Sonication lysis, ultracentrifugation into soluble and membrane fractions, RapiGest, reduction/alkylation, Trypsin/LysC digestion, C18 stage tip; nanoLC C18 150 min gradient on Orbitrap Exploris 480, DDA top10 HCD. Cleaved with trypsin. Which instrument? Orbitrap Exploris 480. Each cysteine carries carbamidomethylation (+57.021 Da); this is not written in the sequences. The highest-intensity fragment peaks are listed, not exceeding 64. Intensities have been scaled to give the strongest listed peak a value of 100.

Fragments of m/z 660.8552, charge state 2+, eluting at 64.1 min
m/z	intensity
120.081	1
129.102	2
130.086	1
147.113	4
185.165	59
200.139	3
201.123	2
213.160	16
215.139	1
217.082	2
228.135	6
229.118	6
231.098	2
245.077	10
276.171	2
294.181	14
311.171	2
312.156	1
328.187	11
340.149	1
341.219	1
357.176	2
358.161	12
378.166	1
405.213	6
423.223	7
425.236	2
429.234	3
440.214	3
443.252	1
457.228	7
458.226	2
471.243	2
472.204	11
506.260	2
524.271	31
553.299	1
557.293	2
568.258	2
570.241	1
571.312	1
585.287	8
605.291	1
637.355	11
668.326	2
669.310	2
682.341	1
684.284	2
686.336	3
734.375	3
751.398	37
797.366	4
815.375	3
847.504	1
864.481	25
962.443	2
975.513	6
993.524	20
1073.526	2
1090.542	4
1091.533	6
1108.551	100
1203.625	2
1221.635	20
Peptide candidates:
1. VLDEINITEFK, 99%
PTMs: none
Elemental formula: C60H97N13O20
Monoisotopic mass: 1319.6973 Da
Backbone bonds with an ion: 10 of 10
Residues the ladder does not order: none
Assigned peaks:
ion	m/z
imm(F)	120.08
y1-H2O	129.10
y1-NH3	130.09
y1	147.11
a2	185.17
internal-IN-CO	200.14
internal-LD-CO	201.12
b2	213.16
internal-IT	215.14
internal-DE-CO	217.08
internal-IN	228.14
internal-LD	229.12
internal-TE	231.10
internal-DE	245.08
y2-H2O	276.17
y2	294.18
b3	328.19
internal-LDE-H2O	340.15
internal-INI	341.22
internal-EIN	357.18
internal-LDE	358.16
internal-TEF	378.17
y3-H2O	405.21
y3	423.22
a4	429.23
b4	457.23
internal-NITE	458.23
internal-LDEI	471.24
internal-DEIN	472.20
y4-H2O	506.26
y4	524.27
y5	637.36
y6-NH3	734.38
y6	751.40
y7	864.48
y8-H2O	975.51
y8	993.52
y9-H2O	1090.54
y9-NH3	1091.53
y9	1108.55
y10-H2O	1203.63
y10	1221.64